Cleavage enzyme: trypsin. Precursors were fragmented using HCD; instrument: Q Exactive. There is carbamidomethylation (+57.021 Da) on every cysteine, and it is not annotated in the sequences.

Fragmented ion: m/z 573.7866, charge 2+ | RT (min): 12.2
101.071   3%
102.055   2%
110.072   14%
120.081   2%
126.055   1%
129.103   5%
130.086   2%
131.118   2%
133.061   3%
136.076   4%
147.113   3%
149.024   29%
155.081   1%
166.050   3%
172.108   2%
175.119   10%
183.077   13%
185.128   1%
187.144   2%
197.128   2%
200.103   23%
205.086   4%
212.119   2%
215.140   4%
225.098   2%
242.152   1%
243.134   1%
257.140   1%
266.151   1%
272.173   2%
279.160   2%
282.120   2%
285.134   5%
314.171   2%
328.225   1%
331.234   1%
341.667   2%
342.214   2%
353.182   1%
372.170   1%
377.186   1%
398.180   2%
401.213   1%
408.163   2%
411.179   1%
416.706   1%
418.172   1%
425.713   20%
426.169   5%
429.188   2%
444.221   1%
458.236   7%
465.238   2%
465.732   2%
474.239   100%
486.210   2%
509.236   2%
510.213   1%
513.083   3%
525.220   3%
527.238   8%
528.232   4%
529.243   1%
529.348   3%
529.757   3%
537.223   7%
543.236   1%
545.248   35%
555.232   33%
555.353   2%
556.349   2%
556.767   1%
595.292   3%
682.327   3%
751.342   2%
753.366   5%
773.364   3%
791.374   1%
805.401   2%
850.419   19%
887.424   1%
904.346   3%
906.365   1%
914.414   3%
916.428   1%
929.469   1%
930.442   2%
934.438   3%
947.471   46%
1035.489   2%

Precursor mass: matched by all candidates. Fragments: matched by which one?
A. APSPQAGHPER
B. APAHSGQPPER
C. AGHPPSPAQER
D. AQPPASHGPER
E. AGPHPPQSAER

AQPPASHGPER, listed as D.

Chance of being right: 99%
Fragment annotation:
ion	m/z
y9++	474.239
y9	947.471
b2	200.103
y8++	425.713
y8	850.419
imm(H)	110.072
b2-NH3	183.077
y1	175.119
y4	458.236
y7	753.366
y10-NH3++	529.757
imm(Q)	101.071
y6	682.327
y5	595.292
internal-SH	225.098
y9-NH3	930.442
a2	172.108
y6++	341.667
internal-SHG	282.120
imm(E)	102.055
internal-PPA	266.151
internal-PPAS	353.182
internal-GP	155.081
y8-H2O++	416.706
y3	401.213
y7++	377.186